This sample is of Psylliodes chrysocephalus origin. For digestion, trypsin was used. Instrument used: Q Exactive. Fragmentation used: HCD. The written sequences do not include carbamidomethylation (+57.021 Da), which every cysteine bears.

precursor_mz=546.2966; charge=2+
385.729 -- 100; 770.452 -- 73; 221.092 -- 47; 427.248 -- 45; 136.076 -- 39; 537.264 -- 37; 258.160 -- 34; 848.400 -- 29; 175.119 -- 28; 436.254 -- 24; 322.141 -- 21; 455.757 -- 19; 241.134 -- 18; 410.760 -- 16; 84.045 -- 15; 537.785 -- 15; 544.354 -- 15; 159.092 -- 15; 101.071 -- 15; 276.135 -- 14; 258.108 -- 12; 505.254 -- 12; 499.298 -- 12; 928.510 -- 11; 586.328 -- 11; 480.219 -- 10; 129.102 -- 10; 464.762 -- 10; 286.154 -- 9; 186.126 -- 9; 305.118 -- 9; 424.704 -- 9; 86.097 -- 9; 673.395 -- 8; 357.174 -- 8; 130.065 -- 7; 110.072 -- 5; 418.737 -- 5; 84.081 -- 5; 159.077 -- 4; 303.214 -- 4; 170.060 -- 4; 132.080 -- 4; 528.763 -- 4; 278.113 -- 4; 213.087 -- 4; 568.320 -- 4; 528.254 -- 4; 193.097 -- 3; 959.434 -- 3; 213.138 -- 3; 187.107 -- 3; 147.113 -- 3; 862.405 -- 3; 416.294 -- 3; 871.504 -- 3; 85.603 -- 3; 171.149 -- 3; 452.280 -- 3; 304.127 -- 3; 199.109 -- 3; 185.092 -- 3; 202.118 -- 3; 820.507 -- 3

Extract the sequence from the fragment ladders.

The precursor ion at m/z 546.2966 carries charge 2+, so its neutral mass is 1090.579 Da.

y ladder from the C-terminus, baseline water + proton = 19.018:
y1 175.119: +156.101 = R
y2 303.214: +128.095 = K
y3 416.294: +113.080 = L/I
y4 544.354: +128.060 = Q
y5 673.395: +129.041 = E
y6 770.452: +97.057 = P
y7 871.504: +101.052 = T
y8 928.510: +57.006 = G
From the last y ion to the whole peptide (MH+): 163.08 = Y

b series, reading in from the N-terminus, initial value a proton (1.007):
b2 221.092: +220.085 = a gap that could be G + Y
b3 322.141: +101.049 = T

With a calculated mass of 1090.577 Da, YGTPEQLKR is the matched peptide. Telling L from I takes more than these masses.

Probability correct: 99%
Labelled peaks: y6 2+ = 385.729, y6 = 770.452, b2 = 221.092, y7-H2O 2+ = 427.248, Y immonium = 136.076, y1 = 175.119, y7 2+ = 436.254, b3 = 322.141, y8-H2O 2+ = 455.757, E-H2O immonium = 84.045, prec-NH3 2+ = 537.785, y4 = 544.354, Q immonium = 101.071, int EQ = 258.108, y8 = 928.510, y8 2+ = 464.762, L/I immonium = 86.097, y5 = 673.395, K-NH3 immonium = 84.081, int GT = 159.077, y2 = 303.214, a2 = 193.097, y3 = 416.294, y7 = 871.504, b3-H2O = 304.127, int TP = 199.109